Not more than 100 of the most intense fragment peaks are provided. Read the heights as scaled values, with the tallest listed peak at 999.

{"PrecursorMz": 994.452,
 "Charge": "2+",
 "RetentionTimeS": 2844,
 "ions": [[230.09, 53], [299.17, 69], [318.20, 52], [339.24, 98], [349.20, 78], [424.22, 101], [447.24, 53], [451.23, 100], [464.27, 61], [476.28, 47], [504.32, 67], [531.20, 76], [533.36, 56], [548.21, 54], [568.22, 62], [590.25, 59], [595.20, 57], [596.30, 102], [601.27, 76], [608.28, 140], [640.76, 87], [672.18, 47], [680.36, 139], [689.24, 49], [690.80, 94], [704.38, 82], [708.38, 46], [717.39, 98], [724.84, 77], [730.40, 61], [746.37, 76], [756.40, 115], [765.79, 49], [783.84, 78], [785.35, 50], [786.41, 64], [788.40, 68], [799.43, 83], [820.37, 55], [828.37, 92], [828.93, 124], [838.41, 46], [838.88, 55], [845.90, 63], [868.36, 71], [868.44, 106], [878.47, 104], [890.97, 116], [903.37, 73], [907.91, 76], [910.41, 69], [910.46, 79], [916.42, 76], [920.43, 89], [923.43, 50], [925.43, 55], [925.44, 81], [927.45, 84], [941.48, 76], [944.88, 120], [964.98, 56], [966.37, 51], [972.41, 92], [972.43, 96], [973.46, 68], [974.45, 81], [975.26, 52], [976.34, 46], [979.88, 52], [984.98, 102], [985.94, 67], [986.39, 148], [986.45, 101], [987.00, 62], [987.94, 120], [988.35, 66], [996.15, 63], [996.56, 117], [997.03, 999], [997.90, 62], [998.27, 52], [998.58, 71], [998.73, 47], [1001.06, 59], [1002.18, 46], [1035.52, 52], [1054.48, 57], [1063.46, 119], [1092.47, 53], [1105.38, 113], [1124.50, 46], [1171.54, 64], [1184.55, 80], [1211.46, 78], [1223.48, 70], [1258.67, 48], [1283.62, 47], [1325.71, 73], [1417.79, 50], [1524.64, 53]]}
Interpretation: GTRPFQC[Carbamidomethyl]SEC[Carbamidomethyl]GLMFAAR
Confidence in the match: 90%
Modifications: carbamidomethylation on C7 and carbamidomethylation on C10
Chemical formula: C83H130N26O25S3
Monoisotopic mass: 1986.8863 Da
Share of listed intensity explained: 12%
Backbone bonds with an ion: 5 of 16
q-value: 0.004
Annotated peaks:
447.24: y4-NH3
464.27: y4
640.76: b11 2+
708.38: y6
828.37: y14-H2O 2+
916.42: b8-H2O
925.44: y8
985.94: precursor-NH3 2+
986.45: precursor-NH3 2+ isotope
1054.48: y9
1063.46: b9
1124.50: y10-NH3
1223.48: b10
1524.64: b13

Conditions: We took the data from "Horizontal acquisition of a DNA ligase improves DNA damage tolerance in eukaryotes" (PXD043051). The sample was taken from Adineta vaga. The sample: material: whole animal soluble protein extract. The proteins were cleaved with trypsin. Instrument: timsTOF Pro.